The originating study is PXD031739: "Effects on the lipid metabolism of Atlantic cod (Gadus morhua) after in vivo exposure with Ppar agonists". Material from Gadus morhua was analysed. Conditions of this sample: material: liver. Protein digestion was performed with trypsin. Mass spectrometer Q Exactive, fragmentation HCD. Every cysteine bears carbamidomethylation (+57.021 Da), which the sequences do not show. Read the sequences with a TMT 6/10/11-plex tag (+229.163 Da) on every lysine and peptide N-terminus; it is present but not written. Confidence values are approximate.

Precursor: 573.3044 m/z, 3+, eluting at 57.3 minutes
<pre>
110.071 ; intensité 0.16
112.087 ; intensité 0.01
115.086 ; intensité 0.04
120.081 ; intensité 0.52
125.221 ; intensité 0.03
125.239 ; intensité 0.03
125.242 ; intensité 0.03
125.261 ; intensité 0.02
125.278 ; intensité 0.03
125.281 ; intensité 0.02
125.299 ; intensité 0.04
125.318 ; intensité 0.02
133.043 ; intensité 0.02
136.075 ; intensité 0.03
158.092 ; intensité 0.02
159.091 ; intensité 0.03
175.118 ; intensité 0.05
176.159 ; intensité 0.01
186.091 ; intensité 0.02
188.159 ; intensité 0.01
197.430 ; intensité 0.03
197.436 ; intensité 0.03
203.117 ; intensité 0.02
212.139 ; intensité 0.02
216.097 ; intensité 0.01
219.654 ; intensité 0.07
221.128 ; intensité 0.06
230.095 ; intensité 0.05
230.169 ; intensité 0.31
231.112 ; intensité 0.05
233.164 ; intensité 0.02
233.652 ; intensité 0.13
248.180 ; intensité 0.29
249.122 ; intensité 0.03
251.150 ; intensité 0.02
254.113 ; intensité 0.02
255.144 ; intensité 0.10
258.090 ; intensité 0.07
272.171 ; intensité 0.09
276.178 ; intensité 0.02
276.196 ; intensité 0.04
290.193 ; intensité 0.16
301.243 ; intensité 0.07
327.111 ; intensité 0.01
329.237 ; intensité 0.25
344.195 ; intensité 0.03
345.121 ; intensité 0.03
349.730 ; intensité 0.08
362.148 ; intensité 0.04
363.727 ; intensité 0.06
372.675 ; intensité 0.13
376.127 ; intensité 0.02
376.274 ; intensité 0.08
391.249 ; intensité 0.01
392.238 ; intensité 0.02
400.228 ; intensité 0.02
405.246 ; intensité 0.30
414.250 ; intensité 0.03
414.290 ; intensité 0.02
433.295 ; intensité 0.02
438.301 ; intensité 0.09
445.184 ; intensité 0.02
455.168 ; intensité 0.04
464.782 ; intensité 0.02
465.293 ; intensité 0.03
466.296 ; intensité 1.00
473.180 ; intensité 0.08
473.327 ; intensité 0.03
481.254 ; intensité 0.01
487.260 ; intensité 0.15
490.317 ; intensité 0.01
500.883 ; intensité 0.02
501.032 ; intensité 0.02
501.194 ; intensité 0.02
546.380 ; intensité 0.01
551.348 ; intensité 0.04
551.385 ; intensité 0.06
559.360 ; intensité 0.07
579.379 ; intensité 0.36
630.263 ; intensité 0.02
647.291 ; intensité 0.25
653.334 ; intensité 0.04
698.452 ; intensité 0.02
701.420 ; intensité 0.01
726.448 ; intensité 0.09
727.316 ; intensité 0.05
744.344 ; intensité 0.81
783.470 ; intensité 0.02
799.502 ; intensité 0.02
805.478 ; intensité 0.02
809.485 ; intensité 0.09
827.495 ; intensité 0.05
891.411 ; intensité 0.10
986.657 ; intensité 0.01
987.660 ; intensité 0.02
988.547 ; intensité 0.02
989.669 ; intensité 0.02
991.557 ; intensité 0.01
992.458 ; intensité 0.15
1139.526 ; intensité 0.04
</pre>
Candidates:
1) VHLFTFPCSQPR | 99%
PTMs: only the fixed ones | Molecular formula: C76[13C]4H121N20[15N]O19S | Monoisotopic mass: 1716.8973 Da | Error: -3.4 ppm | Intensity explained: 78% | Bond coverage: 11 of 11 | Measured neutral mass: 1716.891 Da | Stretches of unproven order: none
Assigned peaks:
110.071  immonium H
112.087  immonium R-NH3
120.081  immonium F
133.043  immonium C(cam)
158.092  y1-NH3
175.118  y1
216.097  internal SQ
221.128  internal FT-CO
230.095  internal PC-CO
230.169  whole tag
231.112  internal FT-H2O
233.652  b2++
249.122  internal FT
251.150  internal HL
255.144  y2-NH3
258.090  internal PC
272.171  y2
290.193  b3++
301.243  a1
327.111  internal PCS-H2O
329.237  b1
345.121  internal PCS
363.727  b4++
372.675  y6++
376.127  internal CSQ
400.228  y3
405.246  b5-H2O++
414.250  b5++
438.301  a2
466.296  b2
473.180  internal PCSQ
487.260  y4
551.385  a3
579.379  b3
630.263  y5-NH3
647.291  y5
698.452  a4
726.448  b4
727.316  y6-NH3
744.344  y6
799.502  a5
809.485  b5-H2O
827.495  b5
891.411  y7
992.458  y8
1139.526  y9